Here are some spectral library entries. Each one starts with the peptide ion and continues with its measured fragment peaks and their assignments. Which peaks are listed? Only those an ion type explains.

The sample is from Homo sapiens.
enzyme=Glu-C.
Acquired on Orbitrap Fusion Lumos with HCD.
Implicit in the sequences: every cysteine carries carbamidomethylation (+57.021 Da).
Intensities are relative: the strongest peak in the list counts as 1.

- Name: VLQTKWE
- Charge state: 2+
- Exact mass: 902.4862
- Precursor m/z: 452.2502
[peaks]
84.045; 0.278 = imm(E-H2O)
84.081; 1.000 = imm(K-NH3)
86.097; 0.702 = imm(L/I)
101.071; 0.121 = imm(Q)
101.107; 0.038 = imm(K)
102.055; 0.176 = imm(E)
130.050; 0.152 = y1-H2O
148.061; 0.201 = y1
185.165; 0.492 = a2
213.160; 0.129 = b2
334.141; 0.090 = y2
337.170; 0.043 = y5-H2O++
462.236; 0.092 = y3
544.289; 0.040 = int QTKW
563.284; 0.112 = y4
673.332; 0.097 = y5-H2O
674.319; 0.146 = y5-NH3
691.342; 0.114 = y5
804.426; 0.042 = y6
$$$$
Certainty: 99%

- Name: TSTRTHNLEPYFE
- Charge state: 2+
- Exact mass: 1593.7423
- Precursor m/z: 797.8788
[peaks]
120.081; 0.121 = imm(F)
136.076; 0.116 = imm(Y)
148.060; 0.070 = y1
295.129; 0.292 = y2
399.697; 0.153 = b7++
408.192; 0.105 = int PYF
456.239; 0.123 = b8++
458.193; 0.038 = y3
520.760; 0.324 = b9++
555.246; 0.342 = y4
560.774; 0.043 = b10-NH3++
569.287; 0.339 = b10++
650.819; 0.150 = b11++
684.344; 0.109 = b6
724.354; 0.038 = b12++
883.475; 0.091 = a8
911.469; 0.140 = b8
1012.517; 0.202 = a9
1023.490; 0.046 = b9-NH3
1040.512; 1.000 = b9
1272.630; 0.058 = a11
1300.627; 0.079 = b11
$$$$
Certainty: 99%